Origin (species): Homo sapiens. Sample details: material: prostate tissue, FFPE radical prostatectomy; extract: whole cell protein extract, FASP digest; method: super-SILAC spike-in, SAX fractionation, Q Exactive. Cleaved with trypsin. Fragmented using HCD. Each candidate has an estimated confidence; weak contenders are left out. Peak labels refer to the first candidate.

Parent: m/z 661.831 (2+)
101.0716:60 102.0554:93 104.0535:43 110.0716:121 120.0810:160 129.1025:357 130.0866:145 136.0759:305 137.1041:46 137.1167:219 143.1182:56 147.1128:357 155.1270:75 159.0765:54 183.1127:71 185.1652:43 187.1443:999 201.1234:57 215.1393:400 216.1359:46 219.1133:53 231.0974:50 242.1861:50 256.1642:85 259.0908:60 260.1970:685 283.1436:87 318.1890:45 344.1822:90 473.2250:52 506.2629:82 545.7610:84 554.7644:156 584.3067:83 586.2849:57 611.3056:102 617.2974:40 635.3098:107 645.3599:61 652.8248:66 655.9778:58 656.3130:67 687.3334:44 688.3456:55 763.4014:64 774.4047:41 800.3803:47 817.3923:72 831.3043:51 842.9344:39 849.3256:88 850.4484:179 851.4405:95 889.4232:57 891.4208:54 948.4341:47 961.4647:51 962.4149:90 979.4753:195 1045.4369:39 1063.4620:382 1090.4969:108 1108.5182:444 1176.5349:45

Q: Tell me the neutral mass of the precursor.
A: It comes to 1321.647 Da, via (m/z − 1.00728) × 2.

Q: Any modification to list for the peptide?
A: None.

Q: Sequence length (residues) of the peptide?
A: 11 amino acid residues.

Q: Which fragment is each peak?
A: 187.14: a2; 260.20: y2; 1108.52: y9; 215.14: b2; 1063.46: b9; 129.10: y1-H2O; 147.11: y1; 979.48: y8; 554.76: y9^2; 130.09: y1-NH3; 635.31: y5; 611.31: y10^2; 102.06: E immonium; 344.18: b3; 545.76: y9-H2O^2; 506.26: y4; 817.39: b7; 652.82: precursor-H2O^2; 763.40: y6; 259.09: int EE; 688.35: b6; 473.23: b4; 961.46: y8-H2O; 231.10: int EE-CO; 242.19: y2-H2O; 948.43: b8; 216.14: int SK; 1176.53: b10; 104.05: M immonium; 617.30: y5-H2O

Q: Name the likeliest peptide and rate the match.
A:
  TLEESKEMDIK | 0.99